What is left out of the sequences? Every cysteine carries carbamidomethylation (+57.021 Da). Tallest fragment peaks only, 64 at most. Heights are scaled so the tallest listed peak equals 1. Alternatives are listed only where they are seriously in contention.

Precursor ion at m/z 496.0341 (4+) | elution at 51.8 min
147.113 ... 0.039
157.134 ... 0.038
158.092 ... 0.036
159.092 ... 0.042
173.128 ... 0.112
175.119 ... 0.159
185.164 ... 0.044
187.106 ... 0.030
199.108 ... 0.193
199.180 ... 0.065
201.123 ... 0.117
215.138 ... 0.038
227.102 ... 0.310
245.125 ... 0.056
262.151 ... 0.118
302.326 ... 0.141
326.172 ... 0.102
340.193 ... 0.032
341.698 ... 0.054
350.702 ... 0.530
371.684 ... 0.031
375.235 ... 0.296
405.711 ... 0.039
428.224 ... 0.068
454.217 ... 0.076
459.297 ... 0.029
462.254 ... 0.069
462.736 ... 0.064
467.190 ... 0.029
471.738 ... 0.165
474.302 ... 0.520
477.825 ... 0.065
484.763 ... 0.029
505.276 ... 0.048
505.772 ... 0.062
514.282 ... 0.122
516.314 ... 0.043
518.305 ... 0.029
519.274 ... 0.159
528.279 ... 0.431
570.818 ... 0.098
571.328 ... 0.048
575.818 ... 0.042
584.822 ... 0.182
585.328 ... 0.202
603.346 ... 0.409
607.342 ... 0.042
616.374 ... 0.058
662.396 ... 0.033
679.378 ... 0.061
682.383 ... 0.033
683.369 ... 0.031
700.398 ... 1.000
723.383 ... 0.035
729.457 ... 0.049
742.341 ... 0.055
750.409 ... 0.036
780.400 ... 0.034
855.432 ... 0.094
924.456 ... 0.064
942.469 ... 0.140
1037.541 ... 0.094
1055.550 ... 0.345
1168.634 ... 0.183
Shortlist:
- FKVDHDISLIIPEVLSR	very high, 99%
Mods: none
Elemental formula: C91H149N23O26
Calculated monoisotopic mass: 1980.1044 Da
Precursor mass error: +1.5 ppm
Matched intensity: 80%
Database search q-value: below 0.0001
Precursor neutral mass: 1980.107 Da
Marked peaks: {"y1": 175.12, "y2": 262.15, "y4": 474.30, "y5": 603.35, "y6": 700.40, "y6^2": 350.70, "b3": 375.24, "b6^2": 371.68, "b7": 855.43, "b7^2": 428.22, "b8": 942.47, "b8^2": 471.74, "b9": 1055.55, "b9^2": 528.28, "b10": 1168.63, "b10^2": 584.82, "y1-17": 158.09, "y2-17": 245.13, "y6-18": 682.38, "y6-17": 683.37, "y6-18^2": 341.70, "b8-18": 924.46, "b8-18^2": 462.74, "b9-18": 1037.54, "b9-18^2": 519.27, "b10-18^2": 575.82, "internal IS-28": 173.13, "internal PE-28": 199.11, "internal IS": 201.12, "internal PE": 227.10, "internal PEV": 326.17, "internal VDHD": 467.19, "b10^2+i": 585.33}

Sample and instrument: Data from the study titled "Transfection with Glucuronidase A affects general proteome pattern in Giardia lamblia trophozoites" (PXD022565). Species: Giardia duodenalis assemblage B. Conditions of this sample: strain: WBC6; material: trophozoites; genotype: wild type (untransfected); medium: modified TYI-S-33. Digestion was done with trypsin. The fragmentation method was HCD, and the measurements were made on Q Exactive HF.